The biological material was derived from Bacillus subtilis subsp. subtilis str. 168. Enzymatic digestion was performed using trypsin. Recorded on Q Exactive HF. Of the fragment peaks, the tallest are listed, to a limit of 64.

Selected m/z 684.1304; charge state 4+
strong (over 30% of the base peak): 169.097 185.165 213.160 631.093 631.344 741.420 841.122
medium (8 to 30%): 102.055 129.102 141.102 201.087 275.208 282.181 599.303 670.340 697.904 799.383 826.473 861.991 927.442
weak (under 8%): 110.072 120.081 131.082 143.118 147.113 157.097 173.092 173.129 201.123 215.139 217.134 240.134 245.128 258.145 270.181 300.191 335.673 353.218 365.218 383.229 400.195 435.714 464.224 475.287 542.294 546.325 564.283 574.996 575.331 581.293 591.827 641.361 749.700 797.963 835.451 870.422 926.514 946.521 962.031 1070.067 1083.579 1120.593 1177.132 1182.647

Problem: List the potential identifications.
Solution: VIPAITSEAEAGISLVVHSEALAAEKK 99%

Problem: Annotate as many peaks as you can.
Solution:
  102.055 E immonium
  110.072 H immonium
  129.102 y1-H2O
  141.102 int PA-CO
  147.113 y1
  169.097 int PA
  173.092 int EA-CO
  173.129 int IS-CO
  185.165 a2
  201.087 int EA
  201.123 int IS
  213.160 b2
  215.139 int IT
  240.134 int EK-H2O
  258.145 int EK
  275.208 y2
  282.181 int IPA
  300.191 int SLV
  383.229 int PAIT
  475.287 y4
  542.294 y10^2
  546.325 y5
  574.996 y17^3
  575.331 y17^3 iso1
  591.827 y11^2
  599.303 int PAITSE
  631.093 y25^4
  631.344 y25^4 iso1
  641.361 y12^2
  697.904 y13^2
  741.420 y14^2
  797.963 y15^2
  826.473 y16^2
  841.122 y25^3
  861.991 y17^2
  926.514 y18^2
  946.521 y9
  962.031 y19^2
  1070.067 y21^2
  1083.579 y10
  1120.593 y22^2
  1177.132 y23^2
  1182.647 y11